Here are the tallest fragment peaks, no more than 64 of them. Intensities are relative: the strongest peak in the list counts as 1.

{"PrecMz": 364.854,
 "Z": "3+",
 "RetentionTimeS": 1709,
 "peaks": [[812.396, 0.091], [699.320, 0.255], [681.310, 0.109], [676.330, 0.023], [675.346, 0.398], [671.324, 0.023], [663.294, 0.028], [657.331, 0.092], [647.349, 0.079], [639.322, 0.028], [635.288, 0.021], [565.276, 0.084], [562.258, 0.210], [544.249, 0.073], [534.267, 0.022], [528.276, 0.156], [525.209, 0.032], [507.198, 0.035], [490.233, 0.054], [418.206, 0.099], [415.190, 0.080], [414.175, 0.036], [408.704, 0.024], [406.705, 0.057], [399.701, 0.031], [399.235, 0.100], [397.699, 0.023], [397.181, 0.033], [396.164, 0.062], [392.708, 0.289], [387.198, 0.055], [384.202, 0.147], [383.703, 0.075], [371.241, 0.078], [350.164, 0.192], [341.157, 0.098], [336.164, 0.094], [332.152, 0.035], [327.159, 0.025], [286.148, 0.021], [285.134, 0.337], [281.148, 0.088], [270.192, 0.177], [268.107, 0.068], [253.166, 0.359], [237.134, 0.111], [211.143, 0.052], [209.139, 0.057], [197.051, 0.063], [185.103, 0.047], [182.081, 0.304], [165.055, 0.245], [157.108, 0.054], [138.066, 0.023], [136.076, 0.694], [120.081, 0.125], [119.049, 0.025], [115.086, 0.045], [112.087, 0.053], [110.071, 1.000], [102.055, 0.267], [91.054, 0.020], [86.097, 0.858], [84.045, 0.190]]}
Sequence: LREEFHVY, firm
Modifications: none; Chemical formula: C51H73N13O14; Calculated mass: 1091.5400 Da; Cleavages seen: 7 of 7; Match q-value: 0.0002; Order not fixed by the main ion series: none
What each peak is:
- 84.045: imm. E-H2O
- 86.097: imm. L/I
- 102.055: imm. E
- 110.071: imm. H
- 112.087: imm. R-NH3
- 120.081: imm. F
- 136.076: imm. Y
- 182.081: y1
- 209.139: internal HV-CO
- 237.134: internal HV
- 253.166: b2-NH3
- 270.192: b2
- 281.148: y2
- 285.134: internal FH
- 286.148: internal RE
- 327.159: y7^3+
- 371.241: a3
- 384.202: internal FHV
- 396.164: internal EFH-H2O
- 397.181: internal REE-H2O
- 397.699: b6-H2O^2+
- 399.235: b3
- 406.705: b6^2+
- 414.175: internal EFH
- 415.190: internal REE
- 418.206: y3
- 490.233: y7^2+
- 528.276: b4
- 562.258: internal REEF
- 565.276: y4
- 647.349: a5
- 657.331: b5-H2O
- 675.346: b5
- 812.396: b6

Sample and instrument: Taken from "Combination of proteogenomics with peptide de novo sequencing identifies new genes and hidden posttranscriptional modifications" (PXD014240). The sample was obtained from Sordaria macrospora. Sample details: strain: R19027 (wild type); genotype: wild type; genome: PRJNA391581; material: mycelium; time: 7 days; medium: BMM liquid medium; method: trypsin digestion, pH 8. Protease: trypsin.